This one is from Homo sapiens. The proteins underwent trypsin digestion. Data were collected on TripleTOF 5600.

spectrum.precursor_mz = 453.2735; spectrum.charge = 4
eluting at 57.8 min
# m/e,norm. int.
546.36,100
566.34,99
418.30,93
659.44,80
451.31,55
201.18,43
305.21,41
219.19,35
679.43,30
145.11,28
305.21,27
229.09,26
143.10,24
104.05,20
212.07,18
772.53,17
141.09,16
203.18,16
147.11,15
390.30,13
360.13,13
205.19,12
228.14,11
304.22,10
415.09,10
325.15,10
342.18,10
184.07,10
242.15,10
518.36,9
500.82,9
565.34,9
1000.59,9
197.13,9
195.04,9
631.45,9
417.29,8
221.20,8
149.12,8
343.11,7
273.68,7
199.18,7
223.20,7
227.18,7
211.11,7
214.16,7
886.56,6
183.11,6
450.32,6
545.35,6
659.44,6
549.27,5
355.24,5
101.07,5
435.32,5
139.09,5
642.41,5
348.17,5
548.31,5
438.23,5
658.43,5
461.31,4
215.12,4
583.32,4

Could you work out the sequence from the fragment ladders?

The precursor has m/z 453.2735 and charge 4+, which gives a neutral mass of 1809.065 Da.

y ladder, read from the C-terminal end, beginning with water plus a proton (19.018):
y1 451.31: +432.29 = K(+304.21)
y2 566.34: +115.03 = D
y3 679.43: +113.09 = L/I
What remains between the final y ion and the whole peptide (MH+)? 1130.64 = residues left unassigned

b ladder as read from the N-terminus, with a proton (1.007) as the base:
b1 418.30: +417.29 = L/I with the terminal +304.21
b2 546.36: +128.06 = Q
b3 659.44: +113.08 = L/I
b4 772.53: +113.09 = L/I
b5 886.56: +114.03 = N
b6 1000.59: +114.03 = N

b 1000.59 plus y 679.43 differs from the neutral mass plus two protons by 131.06 = M

The peptide [iTRAQ8plex]-IQLINNMLDK[iTRAQ8plex] is the match, with a theoretical mass of 1809.064 Da. The masses do not tell L from I, so that choice is not read from the ladders.

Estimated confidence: 99%
What each peak is:
| m/z | ion |
|---|---|
| 451.31 | y1 |
| 566.34 | y2 |
| 679.43 | y3 |
| 418.30 | b1 |
| 546.36 | b2 |
| 659.44 | b3 |
| 772.53 | b4 |
| 886.56 | b5 |
| 1000.59 | b6 |
| 642.41 | b3-NH3 |
| 390.30 | a1 |
| 518.36 | a2 |
| 631.45 | a3 |
| 228.14 | int(IN) |
| 229.09 | int(NN) |
| 242.15 | int(QL) |
| 355.24 | int(QLI) |
| 360.13 | int(NNM) |
| 101.07 | imm(Q) |
| 104.05 | imm(M) |
| 305.21 | tag ion |